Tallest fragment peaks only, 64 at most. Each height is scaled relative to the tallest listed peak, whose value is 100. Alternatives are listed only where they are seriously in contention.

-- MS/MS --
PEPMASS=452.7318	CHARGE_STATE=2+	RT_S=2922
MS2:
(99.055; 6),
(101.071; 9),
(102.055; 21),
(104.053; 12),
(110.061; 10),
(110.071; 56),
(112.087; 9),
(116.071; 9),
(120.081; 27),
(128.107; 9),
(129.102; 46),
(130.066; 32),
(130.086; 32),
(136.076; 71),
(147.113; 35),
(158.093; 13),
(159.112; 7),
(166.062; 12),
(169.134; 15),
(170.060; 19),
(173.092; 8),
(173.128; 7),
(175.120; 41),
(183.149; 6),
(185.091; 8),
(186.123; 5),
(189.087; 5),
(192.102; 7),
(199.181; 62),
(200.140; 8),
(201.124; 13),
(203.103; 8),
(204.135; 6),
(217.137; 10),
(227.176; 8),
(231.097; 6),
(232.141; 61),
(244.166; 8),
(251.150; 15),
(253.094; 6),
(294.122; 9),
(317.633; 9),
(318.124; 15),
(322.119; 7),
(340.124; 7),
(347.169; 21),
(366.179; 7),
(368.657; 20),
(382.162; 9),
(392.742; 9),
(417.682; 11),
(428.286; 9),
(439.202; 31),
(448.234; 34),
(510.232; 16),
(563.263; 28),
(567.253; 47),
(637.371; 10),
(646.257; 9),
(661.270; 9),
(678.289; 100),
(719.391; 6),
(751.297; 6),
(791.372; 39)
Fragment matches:
ion	m/z
y5	678.29
a2	199.18
y1	175.12
y6	791.37
y3	448.23
y4	563.26
y2-NH3	318.12
y1-NH3	158.09
Imm-R-NH3	112.09
b2	227.18
Plausible peptides:
* IIDDIC[+57.0215]R (confidence 99%)
Calculated monoisotopic mass: 903.4484 Da | Precursor error: +0.7 ppm | Matched intensity: 29% | Bonds covered: 5 of 6 | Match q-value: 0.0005 | Observed mass: 903.449 Da

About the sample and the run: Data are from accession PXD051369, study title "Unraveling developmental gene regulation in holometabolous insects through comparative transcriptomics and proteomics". In terms of species, the sample is from Bombyx mori. Sample details: material: whole animal; time: egg, freshly laid (white); stage: egg. Digest: trypsin. MS/MS on Orbitrap Exploris 480, fragmentation by HCD.